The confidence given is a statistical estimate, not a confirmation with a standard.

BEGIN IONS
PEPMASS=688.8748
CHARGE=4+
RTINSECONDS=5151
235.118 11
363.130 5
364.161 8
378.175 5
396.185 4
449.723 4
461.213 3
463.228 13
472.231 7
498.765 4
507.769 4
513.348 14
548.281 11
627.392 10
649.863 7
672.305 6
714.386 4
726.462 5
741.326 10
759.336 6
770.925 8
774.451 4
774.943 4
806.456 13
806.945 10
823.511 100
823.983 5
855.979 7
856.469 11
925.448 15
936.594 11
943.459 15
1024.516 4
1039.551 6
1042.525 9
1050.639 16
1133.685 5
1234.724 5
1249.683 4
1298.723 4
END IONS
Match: LAPHEPPNSVVALETM[+15.9949]NLPVNPIKR, 99%
Modified residues: oxidation on M16
Mass error: -1.5 ppm
Fragment annotation:
internal PH	235.118
internal TM[+15.9949]N	363.130
internal PHE	364.161
internal PPNS	396.185
internal PHEP	461.213
b9-H2O^2+	463.228
b9^2+	472.231
y4	513.348
b5	548.281
y5	627.392
y11^2+	649.863
internal PHEPPN	672.305
y12^2+	714.386
y6	726.462
y13^2+	770.925
y7	823.511
y15-CH4SO^2+	823.983
y15^2+	855.979
b9-H2O	925.448
y8	936.594
b9	943.459
b10-H2O	1024.516
b10	1042.525
y9	1050.639
y11-CH4SO	1234.724
y11	1298.723

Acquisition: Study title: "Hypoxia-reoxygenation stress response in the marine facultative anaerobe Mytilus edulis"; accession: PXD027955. Sample origin: Mytilus edulis. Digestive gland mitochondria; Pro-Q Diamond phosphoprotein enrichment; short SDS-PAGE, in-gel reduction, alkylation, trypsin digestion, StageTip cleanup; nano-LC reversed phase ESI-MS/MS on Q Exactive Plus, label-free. Experimental condition: material: digestive gland mitochondria; extract: phosphoprotein enrichment; treatment: hypoxia-reoxygenation (10 min anoxia, 15 min reoxygenation). The protease used was trypsin.